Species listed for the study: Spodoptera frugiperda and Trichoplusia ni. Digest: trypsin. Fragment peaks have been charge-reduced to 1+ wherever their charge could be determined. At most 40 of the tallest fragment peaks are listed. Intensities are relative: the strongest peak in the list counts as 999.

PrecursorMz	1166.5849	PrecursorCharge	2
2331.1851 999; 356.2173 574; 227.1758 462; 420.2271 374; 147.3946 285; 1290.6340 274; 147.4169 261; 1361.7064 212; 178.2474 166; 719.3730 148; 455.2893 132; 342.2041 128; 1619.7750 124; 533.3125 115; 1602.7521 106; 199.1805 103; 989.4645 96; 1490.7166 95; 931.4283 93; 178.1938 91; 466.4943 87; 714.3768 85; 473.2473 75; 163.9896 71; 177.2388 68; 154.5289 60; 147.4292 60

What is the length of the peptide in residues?
Length: 20 residues.

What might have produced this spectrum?
ILEVMQQEANNTNKGEIC[Carbamidomethyl]LK
Match confidence: very high
Not ruled out: nothing close

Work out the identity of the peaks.
y3 = 420.23, y4 = 533.31, y6 = 719.37, y11 = 1290.63, y12 = 1361.71, y13 = 1490.72, b2 = 227.18, b3 = 356.22, b4 = 455.29, b6 = 714.38, a2 = 199.18, LEV internal = 342.20

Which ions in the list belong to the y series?
y3, y4, y6, y11, y12 and y13.

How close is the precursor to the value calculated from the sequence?
Theoretical m/z 1166.5854; mass error -0.4 ppm.

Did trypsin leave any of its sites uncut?
1, on the C-terminal side of K14.